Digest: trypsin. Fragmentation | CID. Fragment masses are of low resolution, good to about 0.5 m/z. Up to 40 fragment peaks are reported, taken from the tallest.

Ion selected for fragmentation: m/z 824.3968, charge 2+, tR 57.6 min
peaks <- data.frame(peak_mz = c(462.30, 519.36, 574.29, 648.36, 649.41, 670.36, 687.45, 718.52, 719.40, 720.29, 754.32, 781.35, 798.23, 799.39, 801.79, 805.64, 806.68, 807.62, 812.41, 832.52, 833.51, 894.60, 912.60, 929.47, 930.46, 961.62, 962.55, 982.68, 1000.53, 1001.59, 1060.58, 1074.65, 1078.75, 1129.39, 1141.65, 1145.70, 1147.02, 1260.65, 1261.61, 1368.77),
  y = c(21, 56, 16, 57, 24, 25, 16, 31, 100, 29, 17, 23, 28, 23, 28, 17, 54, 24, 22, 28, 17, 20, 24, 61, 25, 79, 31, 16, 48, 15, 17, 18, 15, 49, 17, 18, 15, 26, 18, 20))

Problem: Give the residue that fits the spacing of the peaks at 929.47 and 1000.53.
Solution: Peak-to-peak difference 71.06; matches alanine (A), residue mass 71.04.

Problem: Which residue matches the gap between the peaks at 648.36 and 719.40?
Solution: Observed difference: 71.04. Matching residue: alanine (A). Residue mass: 71.04.

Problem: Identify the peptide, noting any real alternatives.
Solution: NSDADALELAEGTVSR 99%

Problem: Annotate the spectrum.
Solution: {"y4": 462.30, "y5 +G": 519.36, "y6 +E": 648.36, "y7 +A": 719.40, "y8 +L": 832.52, "y9 +E": 961.62, "y10 +L": 1074.65, "y11 +A": 1145.70, "y12 +D": 1260.65, "b6": 574.29, "b7 +L": 687.45, "b9 +EL": 929.47, "b10 +A": 1000.53, "b7-NH3": 670.36, "b14-H2O": 1368.77, "y6 M+1": 649.41, "y7 M+1": 720.29, "y8 M+1": 833.51, "b9 M+1": 930.46, "y9 M+1": 962.55, "b10 M+1": 1001.59, "y12 M+1": 1261.61}

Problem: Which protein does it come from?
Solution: Zinc-ribbon domain-containing protein (SAMN02745229_03601, A0A1M6DWX7, Butyrivibrio fibrisolvens), residues 273 to 288.

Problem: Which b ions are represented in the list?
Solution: b6, b7, b9 and b10.

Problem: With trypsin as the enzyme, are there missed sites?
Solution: None.